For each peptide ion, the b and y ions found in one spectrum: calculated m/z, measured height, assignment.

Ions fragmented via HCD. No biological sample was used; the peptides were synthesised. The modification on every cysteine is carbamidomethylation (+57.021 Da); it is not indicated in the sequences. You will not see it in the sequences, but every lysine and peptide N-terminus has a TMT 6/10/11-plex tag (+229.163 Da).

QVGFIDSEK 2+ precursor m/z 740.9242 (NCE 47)
(358.229, 100%) (b1)
(376.276, 28%) (y1)
(457.297, 18%) (b2)
(505.318, 6%) (y2)
(514.319, 28%) (b3)
(592.350, 20%) (y3)
(661.387, 14%) (b4)
(707.377, 6%) (y4)
(774.471, 2%) (b5)
(820.461, 2%) (y5)
(889.498, 5%) (b6)
(967.530, 1%) (y6)
(1024.551, 2%) (y7)
(1123.620, 2%) (y8)

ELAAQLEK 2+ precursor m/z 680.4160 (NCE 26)
(359.213, 100%) (b1)
(376.276, 95%) (y1)
(472.297, 86%) (b2)
(505.318, 63%) (y2)
(543.334, 90%) (b3)
(614.371, 67%) (b4)
(618.402, 59%) (y3)
(742.430, 61%) (b5)
(746.461, 54%) (y4)
(817.498, 76%) (y5)
(855.514, 40%) (b6)
(888.535, 74%) (y6)
(984.556, 51%) (b7)
(1001.619, 58%) (y7)

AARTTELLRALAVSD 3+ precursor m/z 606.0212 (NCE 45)
(134.045, 45%) (y1)
(221.077, 100%) (y2)
(264.676, 31%) (b3²⁺)
(301.207, 36%) (b1)
(315.200, 5%) (b4²⁺)
(320.145, 5%) (y3)
(365.724, 5%) (b5²⁺)
(372.244, 21%) (b2)
(430.245, 45%) (b6²⁺)
(486.787, 62%) (b7²⁺)
(543.329, 36%) (b8²⁺)
(621.380, 17%) (b9²⁺)
(656.899, 12%) (b10²⁺)
(713.441, 24%) (b11²⁺)
(731.405, 7%) (y7)
(748.959, 7%) (b12²⁺)
(844.489, 14%) (y8)
(859.484, 7%) (b6)
(957.573, 17%) (y9)
(972.568, 7%) (b7)
(1086.615, 7%) (y10)
(1187.663, 7%) (y11)
(1288.711, 7%) (y12)

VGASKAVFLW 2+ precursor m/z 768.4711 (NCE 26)
(205.097, 2%) (y1)
(318.181, 3%) (y2)
(329.239, 10%) (b1)
(386.260, 2%) (b2)
(451.297, 5%) (b5²⁺)
(457.297, 3%) (b3)
(465.250, 1%) (y3)
(486.816, 10%) (b6²⁺)
(536.350, 38%) (b7²⁺)
(544.329, 2%) (b4)
(609.884, 62%) (b8²⁺)
(666.426, 100%) (b9²⁺)
(901.587, 1%) (b5)
(972.624, 1%) (b6)
(992.613, 1%) (y6)
(1071.693, 3%) (b7)
(1079.645, 2%) (y7)
(1207.704, 8%) (y9)
(1218.761, 2%) (b8)

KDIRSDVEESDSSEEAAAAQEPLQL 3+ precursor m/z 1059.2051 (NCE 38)
(132.102, 8%) (y1)
(260.160, 52%) (y2)
(294.218, 2%) (b1²⁺)
(351.731, 12%) (b2²⁺)
(373.245, 8%) (y3)
(470.297, 58%) (y4)
(486.324, 2%) (b4²⁺)
(529.840, 1%) (b5²⁺)
(587.353, 37%) (b6²⁺)
(587.428, 6%) (b1)
(599.340, 4%) (y5)
(636.887, 4%) (b7²⁺)
(701.409, 21%) (b8²⁺)
(702.455, 100%) (b2)
(765.930, 23%) (b9²⁺)
(809.446, 7%) (b10²⁺)
(815.539, 3%) (b3)
(866.960, 95%) (b11²⁺)
(910.476, 10%) (b12²⁺)
(953.992, 10%) (b13²⁺)
(971.640, 2%) (b4)
(1018.513, 43%) (b14²⁺)
(1083.034, 78%) (b15²⁺)
(1118.553, 64%) (b16²⁺)
(1154.071, 64%) (b17²⁺)
(1173.699, 14%) (b6)
(1189.590, 41%) (b18²⁺)
(1225.108, 22%) (b19²⁺)
(1272.768, 2%) (b7)
(1289.138, 18%) (b20²⁺)
(1353.659, 11%) (b21²⁺)
(1401.810, 3%) (b8)
(1732.912, 2%) (b11)

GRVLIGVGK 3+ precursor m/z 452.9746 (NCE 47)
(222.150, 100%) (b2²⁺)
(271.684, 16%) (b3²⁺)
(287.192, 19%) (b1)
(328.226, 15%) (b4²⁺)
(376.276, 28%) (y1)
(384.768, 3%) (b5²⁺)
(413.279, 19%) (b6²⁺)
(433.297, 99%) (y2)
(443.293, 17%) (b2)
(462.813, 2%) (b7²⁺)
(491.324, 2%) (b8²⁺)
(532.366, 14%) (y3)
(542.361, 7%) (b3)
(589.387, 49%) (y4)
(655.445, 6%) (b4)
(702.471, 9%) (y5)
(768.529, 2%) (b5)
(815.555, 2%) (y6)
(825.551, 9%) (b6)
(981.641, 1%) (b8)

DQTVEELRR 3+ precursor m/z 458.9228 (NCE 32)
(175.119, 60%) (y1)
(222.656, 100%) (y3²⁺)
(287.177, 60%) (y4²⁺)
(345.197, 20%) (b1)
(473.256, 20%) (b2)
(515.786, 40%) (y8²⁺)
(574.303, 60%) (b3)
(600.825, 40%) (b8²⁺)

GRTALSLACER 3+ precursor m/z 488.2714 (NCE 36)
(175.119, 100%) (y1)
(222.150, 22%) (b2²⁺)
(268.118, 1%) (y4²⁺)
(272.674, 9%) (b3²⁺)
(287.192, 4%) (b1)
(304.162, 9%) (y2)
(308.192, 10%) (b4²⁺)
(324.660, 2%) (y5²⁺)
(364.734, 8%) (b5²⁺)
(408.250, 27%) (b6²⁺)
(460.237, 3%) (y8²⁺)
(464.192, 23%) (y3)
(464.793, 46%) (b7²⁺)
(500.311, 68%) (b8²⁺)
(535.229, 72%) (y4)
(544.340, 2%) (b3)
(580.326, 36%) (b9²⁺)
(588.811, 1%) (y10²⁺)
(615.378, 2%) (b4)
(644.848, 31%) (b10²⁺)
(648.313, 39%) (y5)
(728.462, 2%) (b5)
(735.345, 88%) (y6)
(815.494, 8%) (b6)
(848.429, 24%) (y7)
(919.467, 16%) (y8)
(928.578, 5%) (b7)
(999.615, 7%) (b8)
(1020.514, 14%) (y9)
(1159.646, 1%) (b9)

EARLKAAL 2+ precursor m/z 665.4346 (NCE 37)
(359.213, 14%) (b1)
(430.250, 3%) (b2)
(450.813, 5%) (y6²⁺)
(486.332, 100%) (y7²⁺)
(528.850, 12%) (b5²⁺)
(564.369, 18%) (b6²⁺)
(599.887, 35%) (b7²⁺)
(631.434, 9%) (y4)
(699.435, 3%) (b4)
(744.518, 12%) (y5)
(971.656, 12%) (y7)